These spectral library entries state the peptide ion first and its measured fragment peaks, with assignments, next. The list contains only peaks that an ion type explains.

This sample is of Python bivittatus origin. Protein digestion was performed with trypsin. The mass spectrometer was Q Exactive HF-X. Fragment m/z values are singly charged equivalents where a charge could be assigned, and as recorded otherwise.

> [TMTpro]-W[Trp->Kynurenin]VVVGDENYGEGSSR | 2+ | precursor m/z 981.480
136.076;5 imm(Y)
158.092;4 y1-NH3
175.119;17 y1
305.214;19 intact tag
389.178;5 y4-NH3
406.204;40 y4
495.288;92 b1
566.362;15 a2
592.268;11 y6
594.357;66 b2
665.430;6 a3
693.425;65 b3
755.331;13 y7
792.493;36 b4
869.374;15 y8
964.543;11 b6
998.417;100 y9
1093.585;7 b7
1113.442;10 y10
1170.465;62 y11
1207.624;8 b8
1269.534;61 y12
1351.583;5 y13-NH3
1368.603;70 y13
1467.670;53 y14
Match probability: 90%

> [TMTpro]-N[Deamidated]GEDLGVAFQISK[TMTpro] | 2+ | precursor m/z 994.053
120.081;5 imm(F)
276.134;2 int(FQ)
305.215;27 intact tag
347.172;3 int(AFQ)
420.242;100 b1
451.320;44 y1
477.264;3 b2
538.353;56 y2
606.306;7 b3
651.437;28 y3
721.333;38 b4
762.472;5 y4-NH3
779.495;17 y4
834.419;16 b5
891.439;27 b6
926.565;25 y5
962.513;9 a7
990.508;38 b7
997.602;15 y6
998.605;17 y6 M+1
1043.531;2 b8-H2O
1061.544;30 b8
1096.666;4 y7
1153.693;15 y8
1208.614;18 b9
1266.777;16 y9
1381.804;5 y10
1449.755;13 b11
1536.793;6 b12
Match probability: 98%

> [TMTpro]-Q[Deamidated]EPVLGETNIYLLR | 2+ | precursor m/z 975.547
136.076;2 imm(Y)
158.092;1 y1-NH3
175.119;8 y1
271.175;2 y2-NH3
288.203;1 y2
305.214;5 intact tag
406.262;3 a1
434.257;12 b1
535.305;4 a2
563.300;16 b2
564.355;1 y4
660.351;1 b3
731.426;2 a4
759.420;8 b4
872.505;7 b5
892.525;7 y7
929.529;1 b6
1021.570;1 y8
1058.571;3 b7
1078.588;8 y9
1159.617;2 b8
1191.673;7 y10
1273.659;3 b9
1290.741;1 y11
1386.743;5 b10
1387.795;29 y12
1498.826;1 y13-H2O
1516.838;10 y13
1549.810;2 b11
1950.085;100 parent
Match probability: 99%